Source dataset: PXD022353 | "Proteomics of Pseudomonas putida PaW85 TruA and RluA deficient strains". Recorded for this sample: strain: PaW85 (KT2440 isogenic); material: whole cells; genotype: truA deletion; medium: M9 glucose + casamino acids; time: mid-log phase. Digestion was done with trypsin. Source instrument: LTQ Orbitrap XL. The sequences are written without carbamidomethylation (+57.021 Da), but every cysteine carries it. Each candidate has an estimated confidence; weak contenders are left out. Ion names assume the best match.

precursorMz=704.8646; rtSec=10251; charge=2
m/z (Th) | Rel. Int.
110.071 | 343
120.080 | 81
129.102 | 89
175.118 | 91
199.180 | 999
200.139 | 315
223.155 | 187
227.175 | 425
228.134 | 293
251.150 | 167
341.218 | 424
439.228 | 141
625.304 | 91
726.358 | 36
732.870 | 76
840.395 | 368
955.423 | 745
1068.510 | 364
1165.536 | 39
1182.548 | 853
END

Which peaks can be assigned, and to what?
175.12 y1+ +R
439.23 y3+ +TY
625.30 y4+ +W
726.36 y5+ +T
840.40 y6+ +N
955.42 y7+ +D
1068.51 y8+ +L
1182.55 y9+ +N
227.18 b2+ +LL
341.22 b3+ +N
1165.54 y9-NH3+
199.18 a2+
200.14 int LN-CO
228.13 int LN

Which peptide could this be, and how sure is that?
LLNLDNTWTYR
Assignment confidence: 0.99

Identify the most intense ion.
For m/z 199.180, the assignment is a2+: the first 2 residues (LL), charge 1+, minus CO.

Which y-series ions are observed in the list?
y1, y3, y4, y5, y6, y7, y8 and y9.